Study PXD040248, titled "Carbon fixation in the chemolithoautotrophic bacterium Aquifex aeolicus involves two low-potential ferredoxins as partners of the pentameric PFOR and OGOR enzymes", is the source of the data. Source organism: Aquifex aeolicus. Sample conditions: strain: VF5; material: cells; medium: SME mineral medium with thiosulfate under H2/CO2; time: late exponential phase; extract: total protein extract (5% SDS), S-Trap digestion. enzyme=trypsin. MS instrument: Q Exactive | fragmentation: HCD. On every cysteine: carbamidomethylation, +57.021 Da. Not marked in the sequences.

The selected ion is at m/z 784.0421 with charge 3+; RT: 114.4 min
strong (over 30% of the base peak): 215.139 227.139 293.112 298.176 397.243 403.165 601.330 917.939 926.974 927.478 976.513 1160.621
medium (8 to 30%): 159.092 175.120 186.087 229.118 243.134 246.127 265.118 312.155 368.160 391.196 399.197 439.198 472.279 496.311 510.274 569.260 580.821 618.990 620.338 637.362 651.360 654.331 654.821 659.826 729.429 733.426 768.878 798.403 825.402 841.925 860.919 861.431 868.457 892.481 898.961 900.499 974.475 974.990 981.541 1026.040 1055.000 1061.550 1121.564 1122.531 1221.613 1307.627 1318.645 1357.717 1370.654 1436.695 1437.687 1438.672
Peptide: IECINANVEWNDYKPISER
ID confidence: 99%
Formula: C102H156N28O34S
Error: -0.6 ppm
Protein: Calcineurin-like phosphoesterase domain-containing protein (aq_1666, O67582)
Residues: 162-180
Order not shown by the fragments: I1-E2, N7-V8, N11-D12, P15-I16, S17-E18
Peaks accounted for:
* 175.120 = y1+
* 391.196 = y3+
* 601.330 = y5+
* 729.429 = y6+
* 892.481 = y7+
* 1121.564 = y9+
* 1307.627 = y10+
* 654.331 = y10++
* 1436.695 = y11+
* 825.402 = y13++
* 860.919 = y14++
* 917.939 = y15++
* 974.475 = y16++
* 243.134 = b2+
* 403.165 = b3+
* 215.139 = a2+
* 298.176 = internal-PIS
* 399.197 = internal-NANV
* 159.092 = imm(W)
* 1437.687 = y11+ iso1